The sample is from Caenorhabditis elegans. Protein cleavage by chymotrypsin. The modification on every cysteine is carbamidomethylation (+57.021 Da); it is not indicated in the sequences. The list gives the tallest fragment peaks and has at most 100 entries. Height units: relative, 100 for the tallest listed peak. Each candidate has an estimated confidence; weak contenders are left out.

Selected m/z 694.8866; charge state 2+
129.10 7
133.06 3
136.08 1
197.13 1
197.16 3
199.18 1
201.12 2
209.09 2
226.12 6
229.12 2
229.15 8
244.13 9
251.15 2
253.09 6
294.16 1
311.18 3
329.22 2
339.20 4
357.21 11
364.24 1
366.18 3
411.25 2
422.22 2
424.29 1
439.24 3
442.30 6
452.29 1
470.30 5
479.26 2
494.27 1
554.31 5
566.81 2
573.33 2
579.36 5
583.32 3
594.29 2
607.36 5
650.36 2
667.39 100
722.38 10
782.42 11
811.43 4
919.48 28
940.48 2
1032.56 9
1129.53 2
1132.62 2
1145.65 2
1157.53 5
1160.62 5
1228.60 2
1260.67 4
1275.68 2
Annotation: internal-DI-CO = 201.12; b2-H2O = 226.12; internal-DI = 229.12; y2 = 229.15; b2 = 244.13; internal-IH = 251.15; internal-HD = 253.09; internal-PGR = 311.18; a3 = 329.22; b3-H2O = 339.20; b3 = 357.21; internal-IIH = 364.24; internal-IHD = 366.18; internal-PGRGA = 439.24; a4 = 442.30; b4-H2O = 452.29; b4 = 470.30; internal-DIIH = 479.26; y11²⁺ = 573.33; a5 = 579.36; b5 = 607.36; y7-NH3 = 650.36; y7 = 667.39; b6 = 722.38; y8 = 782.42; y9 = 919.48; b9 = 1032.56; a11 = 1132.62; y11 = 1145.65; b11 = 1160.62; y12 = 1260.67
Peptide call: KDIIHDPGRGAPL
Posterior probability: 99%
Chemical formula: C61H101N19O18 | Calculated monoisotopic mass: 1387.7572 Da | Backbone bonds with an ion: 8 of 12 | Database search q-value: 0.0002 | Source protein: Large ribosomal subunit protein uL2 (rpl-8, Q9XVF7) | Location: 46-58 | Taxon: Caenorhabditis elegans | Precursor neutral mass: 1387.759 Da | Order not fixed by the main ion series: P7-R9, G10-A11, P12-L13